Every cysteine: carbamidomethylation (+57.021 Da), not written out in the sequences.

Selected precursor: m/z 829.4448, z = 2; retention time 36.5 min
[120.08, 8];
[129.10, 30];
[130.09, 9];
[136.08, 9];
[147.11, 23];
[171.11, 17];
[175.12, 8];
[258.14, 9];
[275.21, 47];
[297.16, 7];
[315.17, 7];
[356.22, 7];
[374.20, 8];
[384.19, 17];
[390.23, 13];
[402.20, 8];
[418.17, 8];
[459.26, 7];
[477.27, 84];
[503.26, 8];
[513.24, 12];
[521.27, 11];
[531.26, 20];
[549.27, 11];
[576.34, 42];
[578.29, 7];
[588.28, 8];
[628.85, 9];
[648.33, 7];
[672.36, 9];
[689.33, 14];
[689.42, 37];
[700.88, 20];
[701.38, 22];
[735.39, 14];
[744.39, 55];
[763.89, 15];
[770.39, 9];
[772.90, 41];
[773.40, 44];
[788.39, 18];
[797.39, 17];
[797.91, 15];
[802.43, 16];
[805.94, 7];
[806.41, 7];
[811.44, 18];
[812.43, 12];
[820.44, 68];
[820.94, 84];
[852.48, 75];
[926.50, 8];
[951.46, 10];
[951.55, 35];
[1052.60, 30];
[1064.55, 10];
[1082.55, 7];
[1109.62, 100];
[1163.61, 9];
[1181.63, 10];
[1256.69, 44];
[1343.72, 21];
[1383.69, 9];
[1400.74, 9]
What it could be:
- LGSGSFGTVYLVSDKK, confident, 99%
Mass error: +1.7 ppm; Bonds covered: 15 of 15
Annotated peaks: immonium F 120.08, y1-H2O 129.10, y1-NH3 130.09, immonium Y 136.08, y1 147.11, b2 171.11, b3 258.14, y2 275.21, b4-H2O 297.16, b4 315.17, a5 374.20, b5-H2O 384.19, y3 390.23, b5 402.20, y4-H2O 459.26, y4 477.27, a6 521.27, b6-H2O 531.26, b6 549.27, y5 576.34, b7-H2O 588.28, y11 2+ 628.85, y12 2+ 672.36, b8-H2O 689.33, y6 689.42, y13 2+ 700.88, y13 2+ isotope 701.38, y14-H2O 2+ 735.39, y14 2+ 744.39, y15-H2O 2+ 763.89, y15 2+ 772.90, y15 2+ isotope 773.40, b9-H2O 788.39, b9 806.41, parent-H2O 2+ 820.44, parent-H2O 2+ isotope 820.94, y7 852.48, b10-H2O 951.46, y8 951.55, y9 1052.60, b11-H2O 1064.55, b11 1082.55, y10 1109.62, b12-H2O 1163.61, b12 1181.63, y11 1256.69, y12 1343.72, b14 1383.69, y13 1400.74

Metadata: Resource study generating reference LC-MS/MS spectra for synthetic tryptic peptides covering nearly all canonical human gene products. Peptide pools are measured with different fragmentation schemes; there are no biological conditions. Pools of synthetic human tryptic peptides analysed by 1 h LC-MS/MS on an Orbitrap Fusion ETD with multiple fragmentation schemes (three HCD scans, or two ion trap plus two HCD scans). Sample details: run type: standard. Precursor fragmentation: HCD. Material: synthetic peptides.